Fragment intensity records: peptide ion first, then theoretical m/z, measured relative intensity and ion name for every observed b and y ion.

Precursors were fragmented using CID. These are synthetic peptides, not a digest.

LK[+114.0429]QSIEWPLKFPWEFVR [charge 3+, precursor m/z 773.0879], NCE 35
275.653	1	y4++
286.164	1	b4++
356.229	15	b2+
368.692	1	y5++
407.227	1	b6++
417.219	7	y6++
421.256	6	y3+
484.288	14	b3+
490.753	9	y7++
500.267	3	b7++
548.793	2	b8++
550.298	3	y4+
554.801	11	y8++
571.320	7	b4+
605.335	3	b9++
611.343	5	y9++
659.869	33	y10++
669.382	7	b10++
684.404	14	b5+
736.378	9	y5+
742.917	16	b11++
752.909	65	y11++
791.443	3	b12++
813.446	21	b6+
817.430	19	y12++
833.430	62	y6+
873.972	17	y13++
884.483	3	b13++
917.488	73	y14++
949.004	4	b14++
980.499	46	y7+
981.517	100	y15++
999.526	20	b7+
1022.538	2	b15++
1072.072	4	b16++
1096.579	2	b8+
1102.586	11	y16++
1108.594	13	y8+
1209.663	9	b9+
1221.678	3	y9+
1318.731	13	y10+
1337.758	2	b10+
1504.810	2	y11+

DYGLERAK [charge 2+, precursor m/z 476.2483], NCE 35
218.150	1	y2+
252.150	5	y4++
279.098	8	b2+
336.119	12	b3+
337.203	17	y6++
374.251	10	y3+
418.735	100	y7++
449.203	3	b4+
503.294	17	y4+
578.246	2	b5+
616.378	7	y5+
673.399	44	y6+
734.347	2	b6+
805.384	5	b7+

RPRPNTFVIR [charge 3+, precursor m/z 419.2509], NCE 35
175.119	25	y1+
194.139	1	y3++
205.635	4	b3++
254.161	8	b2+
267.674	1	y4++
288.203	14	y2+
311.183	2	b5++
318.197	2	y5++
361.706	4	b6++
375.219	1	y6++
387.271	29	y3+
410.262	4	b3+
423.745	2	y7++
435.241	14	b7++
484.775	76	b8++
501.796	5	y8++
507.315	2	b4+
534.340	19	y4+
541.317	71	b9++
550.322	100	y9++
635.388	6	y5+
749.430	2	y6+
846.483	8	y7+
968.542	2	b8+

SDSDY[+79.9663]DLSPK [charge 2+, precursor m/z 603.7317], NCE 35
203.066	9	b2+
244.166	18	y2+
290.098	5	b3+
331.198	24	y3+
405.125	9	b4+
444.282	16	y4+
459.186	1	y7++
502.702	100	y8++
559.309	17	y5+
560.216	12	y9++
648.155	4	b5+
763.182	11	b6+
802.338	33	y6+
876.266	15	b7+
917.365	22	y7+
963.298	16	b8+
1004.397	43	y8+
1060.351	2	b9+

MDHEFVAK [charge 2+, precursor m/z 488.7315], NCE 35
147.113	3	y1+
218.150	5	y2+
247.075	3	b2+
317.218	3	y3+
365.698	100	y6++
384.134	6	b3+
423.211	18	y7++
464.287	10	y4+
513.176	6	b4+
593.329	18	y5+
660.245	5	b5+
730.388	17	y6+
759.313	10	b6+
830.350	14	b7+
845.415	12	y7+

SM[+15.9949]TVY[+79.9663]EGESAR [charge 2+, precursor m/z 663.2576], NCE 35
235.075	19	b2+
246.156	2	y2+
333.188	13	y3+
336.122	9	b3+
435.191	9	b4+
462.231	4	y4+
495.700	1	y8++
519.252	23	y5+
546.224	13	y9++
619.742	5	y10++
648.295	19	y6+
678.220	5	b5+
807.263	4	b6+
864.284	1	b7+
891.324	100	y7+
990.393	33	y8+
993.327	6	b8+
1080.359	1	b9+
1091.441	77	y9+
1151.396	3	b10+

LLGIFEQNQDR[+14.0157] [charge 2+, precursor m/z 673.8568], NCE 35
227.175	9	b2+
284.197	18	b3+
304.162	5	y2+
397.281	11	b4+
432.220	8	y3+
475.720	16	y7++
532.262	5	y8++
544.349	8	b5+
546.263	19	y4+
560.773	22	y9++
617.315	13	y10++
801.451	5	b7+
803.364	38	y6+
915.493	2	b8+
950.433	100	y7+
1043.552	3	b9+
1063.517	4	y8+
1120.538	24	y9+
1158.579	4	b10+

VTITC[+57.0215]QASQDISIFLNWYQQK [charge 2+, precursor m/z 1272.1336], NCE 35
403.230	2	y3+
566.293	9	y4+
703.344	2	b6+
752.373	14	y5+
774.381	3	b7+
866.416	28	y6+
885.446	2	y14++
979.500	25	y7+
984.994	2	y16++
989.472	5	b9+
1065.010	2	y17++
1104.499	13	b10+
1115.533	4	y18++
1126.568	100	y8+
1172.076	3	y19++
1217.583	18	b11+
1239.652	15	y9+
1304.615	3	b12+
1326.684	55	y10+
1417.699	9	b13+
1439.768	11	y11+
1554.795	16	y12+
1564.768	6	b14+
1677.852	4	b15+
1682.854	5	y13+
1769.886	12	y14+
1791.895	3	b16+
1840.923	5	y15+
1968.981	1	y16+
1977.974	4	b17+

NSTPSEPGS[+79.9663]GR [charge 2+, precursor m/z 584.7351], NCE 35
175.119	6	y1+
202.082	4	b2+
303.130	3	b3+
341.631	2	y6++
400.183	1	b4+
433.674	12	y8++
456.160	2	y4+
484.198	8	y9++
487.215	7	b5+
527.714	6	y10++
553.213	100	y5+
682.256	16	y6+
769.288	4	y7+
866.340	22	y8+
967.388	2	y9+
994.351	11	b10+

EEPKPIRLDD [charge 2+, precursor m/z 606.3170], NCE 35
477.274	100	y8++
482.285	3	b8++
518.257	5	y4+
539.798	24	b9++
541.796	8	y9++
728.394	84	y6+
953.541	13	y8+